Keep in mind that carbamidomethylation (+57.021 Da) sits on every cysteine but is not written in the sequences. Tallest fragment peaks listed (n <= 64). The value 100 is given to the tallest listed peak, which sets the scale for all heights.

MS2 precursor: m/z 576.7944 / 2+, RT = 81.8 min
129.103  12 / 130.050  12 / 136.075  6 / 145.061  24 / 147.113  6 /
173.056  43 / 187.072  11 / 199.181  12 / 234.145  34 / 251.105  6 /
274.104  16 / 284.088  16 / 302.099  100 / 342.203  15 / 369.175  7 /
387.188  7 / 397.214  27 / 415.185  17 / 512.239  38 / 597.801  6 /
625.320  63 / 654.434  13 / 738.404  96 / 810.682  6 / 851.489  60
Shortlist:
1. DGEILLDYSK, probability 99%
Elemental formula: C51H81N11O19 | Monoisotopic mass: 1151.5710 Da | Precursor error: +2.8 ppm | Share of listed intensity explained: 91% | Bonds covered: 8 of 9 | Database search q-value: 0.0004 | Taxon: Hypsibius exemplaris | Observed mass: 1151.574 Da | Residues whose order the peaks leave open: D1-G2
Assignments: 302.099 b3, 738.404 y6, 625.320 y5, 851.489 y7, 173.056 b2, 512.239 y4, 234.145 y2, 397.214 y3, 145.061 a2, 415.185 b4, 274.104 a3, 284.088 b3-H2O, 342.203 int. LLD, 129.103 y1-H2O, 187.072 int. GE, 387.188 a4, 147.113 y1, 136.075 imm Y, 251.105 int. YS

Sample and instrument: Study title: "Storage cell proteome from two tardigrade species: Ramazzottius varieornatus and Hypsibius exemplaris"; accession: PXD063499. Organisms in this study: Ramazzottius varieornatus and Hypsibius exemplaris. Conditions of this sample: material: storage cells; treatment: starved 48 h. Proteins were cut into peptides with trypsin. Tandem mass spectra were obtained on Orbitrap Exploris 480 by means of HCD fragmentation.